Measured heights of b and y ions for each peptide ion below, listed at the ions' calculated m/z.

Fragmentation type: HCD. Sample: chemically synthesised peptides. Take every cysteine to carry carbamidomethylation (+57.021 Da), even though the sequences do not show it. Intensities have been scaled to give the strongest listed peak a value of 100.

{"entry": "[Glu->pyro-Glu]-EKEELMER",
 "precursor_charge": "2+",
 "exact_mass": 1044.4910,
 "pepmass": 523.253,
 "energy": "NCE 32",
 "peaks": [[175.119, 100, "y1"], [240.134, 72, "b2"], [304.162, 30, "y2"], [369.177, 32, "b3"], [435.202, 85, "y3"], [467.737, 7, "y7^2+"], [498.219, 24, "b4"], [548.286, 83, "y4"], [677.329, 68, "y5"], [742.344, 4, "b6"], [806.371, 81, "y6"]]}

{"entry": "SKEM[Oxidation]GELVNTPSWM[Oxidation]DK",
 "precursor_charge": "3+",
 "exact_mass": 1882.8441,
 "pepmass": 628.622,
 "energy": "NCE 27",
 "peaks": [[147.113, 5, "y1"], [216.134, 6, "b2"], [262.140, 3, "y2"], [339.642, 2, "b6^2+"], [345.177, 4, "b3"], [390.173, 47, "y6^2+"], [396.184, 6, "b7^2+"], [409.175, 5, "y3"], [440.697, 7, "y7^2+"], [445.718, 5, "b8^2+"], [492.212, 5, "b4"], [502.740, 7, "b9^2+"], [553.263, 22, "b10^2+"], [595.254, 7, "y4"], [678.276, 17, "b6"], [682.286, 15, "y5"], [779.339, 100, "y6"], [791.360, 47, "b7"], [880.387, 12, "y7"], [890.429, 27, "b8"], [994.430, 19, "y8"], [1004.472, 16, "b9"], [1093.498, 2, "y9"], [1105.519, 7, "b10"]]}

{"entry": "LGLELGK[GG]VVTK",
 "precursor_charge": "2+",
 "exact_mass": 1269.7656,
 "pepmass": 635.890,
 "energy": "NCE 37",
 "peaks": [[147.113, 25, "y1"], [171.113, 44, "b2"], [248.160, 40, "y2"], [284.197, 28, "b3"], [347.229, 28, "y3"], [413.239, 22, "b4"], [446.297, 29, "y4"], [512.313, 16, "b9^2+"], [688.435, 20, "y5"], [745.457, 100, "y6"], [858.541, 70, "y7"], [987.583, 45, "y8"], [1157.689, 14, "y10"]]}

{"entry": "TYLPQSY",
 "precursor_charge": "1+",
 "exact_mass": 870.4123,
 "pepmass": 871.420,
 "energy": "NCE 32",
 "peaks": [[182.081, 7, "y1"], [265.118, 30, "b2"], [269.113, 3, "y2"], [378.202, 5, "b3"], [397.172, 10, "y3"], [494.225, 100, "y4"], [607.309, 11, "y5"]]}

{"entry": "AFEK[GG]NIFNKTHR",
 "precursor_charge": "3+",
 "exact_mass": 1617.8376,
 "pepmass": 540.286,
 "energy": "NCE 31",
 "peaks": [[175.119, 16, "y1"], [207.116, 2, "y3^2+"], [219.113, 26, "b2"], [271.164, 2, "y4^2+"], [312.178, 9, "y2"], [328.185, 5, "y5^2+"], [348.155, 3, "b3"], [401.720, 11, "y6^2+"], [413.226, 22, "y3"], [458.262, 4, "y7^2+"], [515.283, 19, "y8^2+"], [541.320, 14, "y4"], [590.293, 2, "b4"], [636.352, 45, "y9^2+"], [655.363, 27, "y5"], [700.873, 100, "y10^2+"], [704.336, 3, "b5"], [774.408, 22, "y11^2+"], [802.432, 21, "y6"], [817.420, 4, "b6"], [915.516, 5, "y7"], [964.489, 1, "b7"], [1029.559, 10, "y8"]]}

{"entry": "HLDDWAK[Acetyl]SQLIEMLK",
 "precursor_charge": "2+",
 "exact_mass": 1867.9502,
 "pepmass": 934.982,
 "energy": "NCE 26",
 "peaks": [[147.113, 29, "y1"], [251.150, 100, "b2"], [260.197, 33, "y2"], [366.177, 22, "b3"], [391.237, 25, "y3"], [454.717, 9, "b7^2+"], [481.204, 58, "b4"], [520.280, 36, "y4"], [562.262, 11, "b9^2+"], [618.804, 35, "b10^2+"], [633.364, 23, "y5"], [667.283, 22, "b5"], [675.346, 12, "b11^2+"], [738.321, 33, "b6"], [739.867, 36, "b12^2+"], [746.448, 28, "y6"], [805.388, 12, "b13^2+"], [908.426, 60, "b7"], [961.539, 64, "y8"], [995.458, 23, "b8"], [1123.517, 30, "b9"], [1131.644, 38, "y9"], [1202.681, 55, "y10"], [1236.601, 37, "b10"], [1349.685, 30, "b11"], [1388.761, 47, "y11"], [1478.727, 35, "b12"], [1503.788, 33, "y12"], [1609.768, 13, "b13"], [1618.815, 74, "y13"], [1731.899, 9, "y14"]]}

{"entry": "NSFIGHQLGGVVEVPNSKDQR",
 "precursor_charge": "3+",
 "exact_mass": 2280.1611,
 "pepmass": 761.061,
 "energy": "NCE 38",
 "peaks": [[175.119, 13, "y1"], [202.082, 11, "b2"], [303.178, 94, "y2"], [349.151, 16, "b3"], [374.191, 4, "y6^2+"], [418.204, 6, "y3"], [422.717, 19, "y7^2+"], [462.235, 2, "b4"], [472.251, 3, "y8^2+"], [506.254, 4, "b10^2+"], [546.299, 5, "y4"], [555.788, 1, "b11^2+"], [586.307, 1, "y10^2+"], [633.331, 15, "y5"], [656.315, 10, "b6"], [747.374, 17, "y6"], [784.374, 16, "b7"], [844.427, 100, "y7"], [897.458, 10, "b8"], [910.474, 2, "y17^2+"], [943.496, 12, "y8"], [954.479, 3, "b9"], [1011.501, 26, "b10"], [1072.538, 14, "y9"], [1110.569, 22, "b11"], [1171.607, 5, "y10"], [1209.637, 4, "b12"], [1327.696, 2, "y12"], [1338.680, 6, "b13"], [1384.718, 4, "y13"], [1497.802, 2, "y14"]]}

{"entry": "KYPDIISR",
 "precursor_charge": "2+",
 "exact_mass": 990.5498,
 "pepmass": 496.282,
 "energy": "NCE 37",
 "peaks": [[175.119, 8, "y1"], [262.151, 4, "y2"], [292.166, 6, "b2"], [350.703, 10, "y6^2+"], [375.235, 6, "y3"], [488.319, 43, "y4"], [603.346, 19, "y5"], [700.399, 100, "y6"], [863.462, 17, "y7"]]}

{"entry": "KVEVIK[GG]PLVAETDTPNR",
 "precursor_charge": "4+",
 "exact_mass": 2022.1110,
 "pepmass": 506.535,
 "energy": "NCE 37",
 "peaks": [[175.119, 27, "y1"], [193.611, 18, "y3^2+"], [228.171, 6, "b2"], [244.135, 3, "y4^2+"], [289.162, 16, "y2"], [357.213, 10, "b3"], [386.215, 100, "y3"], [454.782, 2, "b7^2+"], [456.282, 20, "b4"], [487.262, 53, "y4"], [556.309, 2, "y14^3+"], [560.858, 2, "b9^2+"], [569.366, 30, "b5"], [602.289, 24, "y5"], [703.337, 17, "y6"], [811.504, 12, "b6"], [832.380, 7, "y7"], [903.417, 9, "y8"], [1002.485, 5, "y9"], [1021.640, 4, "b8"], [1120.709, 2, "b9"]]}

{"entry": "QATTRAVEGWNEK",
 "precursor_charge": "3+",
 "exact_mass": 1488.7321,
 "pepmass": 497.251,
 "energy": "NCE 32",
 "peaks": [[147.113, 37, "y1"], [200.103, 8, "b2"], [276.155, 21, "y2"], [390.198, 42, "y3"], [544.778, 18, "y9^2+"], [576.278, 21, "y4"], [595.302, 47, "y10^2+"], [633.299, 82, "y5"], [645.826, 100, "y11^2+"], [672.321, 13, "b12^2+"], [681.344, 37, "y12^2+"], [762.342, 79, "y6"], [861.410, 11, "y7"], [932.447, 8, "y8"]]}

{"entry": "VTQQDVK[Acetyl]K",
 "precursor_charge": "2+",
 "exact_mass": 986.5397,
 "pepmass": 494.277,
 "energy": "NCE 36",
 "peaks": [[147.113, 23, "y1"], [201.123, 16, "b2"], [317.218, 100, "y2"], [329.182, 1, "b3"], [394.219, 1, "y6^2+"], [416.287, 23, "y3"], [444.743, 3, "y7^2+"], [531.314, 32, "y4"], [572.267, 2, "b5"], [659.372, 24, "y5"], [787.431, 11, "y6"], [888.479, 12, "y7"]]}